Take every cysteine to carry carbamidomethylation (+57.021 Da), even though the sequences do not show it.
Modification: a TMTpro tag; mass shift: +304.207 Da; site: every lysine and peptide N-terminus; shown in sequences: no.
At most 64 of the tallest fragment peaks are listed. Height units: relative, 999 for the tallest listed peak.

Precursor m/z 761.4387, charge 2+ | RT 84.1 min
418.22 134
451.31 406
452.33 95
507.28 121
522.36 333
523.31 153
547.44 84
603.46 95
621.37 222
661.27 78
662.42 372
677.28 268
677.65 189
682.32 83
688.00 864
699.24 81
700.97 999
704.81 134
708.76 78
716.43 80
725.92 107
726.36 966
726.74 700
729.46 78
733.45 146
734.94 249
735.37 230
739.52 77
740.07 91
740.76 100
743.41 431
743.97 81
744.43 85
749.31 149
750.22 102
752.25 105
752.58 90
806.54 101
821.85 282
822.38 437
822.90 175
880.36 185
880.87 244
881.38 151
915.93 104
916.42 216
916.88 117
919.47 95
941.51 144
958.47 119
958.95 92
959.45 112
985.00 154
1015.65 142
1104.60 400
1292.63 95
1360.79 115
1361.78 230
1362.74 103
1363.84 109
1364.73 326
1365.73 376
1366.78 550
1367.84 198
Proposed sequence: LGGALGLEAGFGR, probability 0.65
Precursor neutral mass: 1520.863 Da
Explained peaks: 418.22 is b1+ or y4-H2O+, 507.28 is y5+, 603.46 is b4+, 716.43 is b5+, 749.31 is y7+, 752.25 is parent-H2O++, 806.54 is y8+, 919.47 is y9+, 1015.65 is b8+, 1104.60 is y12+

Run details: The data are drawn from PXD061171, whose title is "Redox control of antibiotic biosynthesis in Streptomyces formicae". Sampled organism(s): Streptomyces formicae. Sample details: material: whole-cell biomass; medium: SFM agar; time: 5 days growth. Proteins were subjected to digestion with trypsin. Spectra were recorded on Orbitrap Eclipse using CID fragmentation. Fragment masses are of low resolution, good to about 0.5 m/z.